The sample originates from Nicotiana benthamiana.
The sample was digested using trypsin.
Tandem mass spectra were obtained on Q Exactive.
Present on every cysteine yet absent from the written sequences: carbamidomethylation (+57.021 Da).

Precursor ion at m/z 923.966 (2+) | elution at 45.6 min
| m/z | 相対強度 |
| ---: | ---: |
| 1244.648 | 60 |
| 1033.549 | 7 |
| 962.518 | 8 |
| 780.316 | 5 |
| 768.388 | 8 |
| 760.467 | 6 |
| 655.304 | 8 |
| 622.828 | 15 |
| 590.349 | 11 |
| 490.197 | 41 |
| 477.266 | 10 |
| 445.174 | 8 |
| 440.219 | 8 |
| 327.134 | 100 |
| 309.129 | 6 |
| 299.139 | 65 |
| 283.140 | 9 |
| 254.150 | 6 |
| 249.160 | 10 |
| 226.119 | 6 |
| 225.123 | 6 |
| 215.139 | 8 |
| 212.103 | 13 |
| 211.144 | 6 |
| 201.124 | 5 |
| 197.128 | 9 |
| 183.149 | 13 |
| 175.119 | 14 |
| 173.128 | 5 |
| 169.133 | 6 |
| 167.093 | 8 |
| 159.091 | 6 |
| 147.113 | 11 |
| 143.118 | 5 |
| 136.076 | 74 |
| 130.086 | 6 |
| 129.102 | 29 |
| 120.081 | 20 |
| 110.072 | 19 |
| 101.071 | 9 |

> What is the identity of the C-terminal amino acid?
K (lysine).

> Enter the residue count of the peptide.
A total of 17 residues.

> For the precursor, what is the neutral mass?
1845.917 Da. Working: subtract the proton mass 1.00728 from the m/z, then multiply by 2.

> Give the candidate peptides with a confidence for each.
YYYLPNASDAVISAATK (confident)

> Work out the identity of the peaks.
129.102 -> y1-H2O | 130.086 -> y1-NH3 | 136.076 -> imm. Y | 147.113 -> y1 | 173.128 -> int(IS-CO) | 183.149 -> int(LP-CO) | 201.124 -> int(IS) | 211.144 -> int(LP) | 212.103 -> int(PN) | 283.140 -> int(PNA) | 299.139 -> a2 | 327.134 -> b2 | 440.219 -> int(YYL) | 477.266 -> y5 | 490.197 -> b3 | 590.349 -> y6 | 622.828 -> y13(2+) | 962.518 -> y10 | 1033.549 -> y11 | 1244.648 -> y13